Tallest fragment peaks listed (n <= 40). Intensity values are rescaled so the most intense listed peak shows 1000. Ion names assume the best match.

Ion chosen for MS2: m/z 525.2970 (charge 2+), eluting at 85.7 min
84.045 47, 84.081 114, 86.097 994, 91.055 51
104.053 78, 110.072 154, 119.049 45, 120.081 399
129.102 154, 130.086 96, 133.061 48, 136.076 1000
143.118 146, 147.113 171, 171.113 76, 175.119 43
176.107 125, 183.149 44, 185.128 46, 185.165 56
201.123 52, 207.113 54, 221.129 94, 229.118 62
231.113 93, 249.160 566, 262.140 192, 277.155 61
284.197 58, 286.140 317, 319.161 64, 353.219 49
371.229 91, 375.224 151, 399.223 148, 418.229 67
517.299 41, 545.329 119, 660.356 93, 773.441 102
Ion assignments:
- 147.113: y1 +K
- 262.140: y2 +D
- 375.224: y3 +L
- 545.329: y5 +GL
- 660.356: y6 +D
- 773.441: y7 +I
- 277.155: b2 +YI
- 129.102: y1-H2O
- 130.086: y1-NH3
- 249.160: a2
- 143.118: internal-GL-CO
- 171.113: internal-GL
- 201.123: internal-ID-CO
- 229.118: internal-ID
- 284.197: internal-GLL
- 286.140: internal-IDG
- 399.223: internal-IIDG
- 84.081: imm(K-NH3)
- 86.097: imm(L/I)
- 136.076: imm(Y)
Rank 1: YIIDGLLDK - very strong
Modified residues: none; Chemical formula: C49H80N10O15; Mass error: -1.0 ppm; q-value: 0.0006; Source protein: Transcriptional regulator CtsR (ctsR, Q99W81); Residues: 100-108; Organism: Staphylococcus aureus

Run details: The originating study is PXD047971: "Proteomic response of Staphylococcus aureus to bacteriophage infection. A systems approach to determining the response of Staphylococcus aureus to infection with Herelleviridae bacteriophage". The sample material stems from Staphylococcus aureus. Conditions of this sample: strain: SA191REV (sequence type 239); material: cells; medium: LB. The digesting enzyme was trypsin. Data acquired on Q Exactive HF.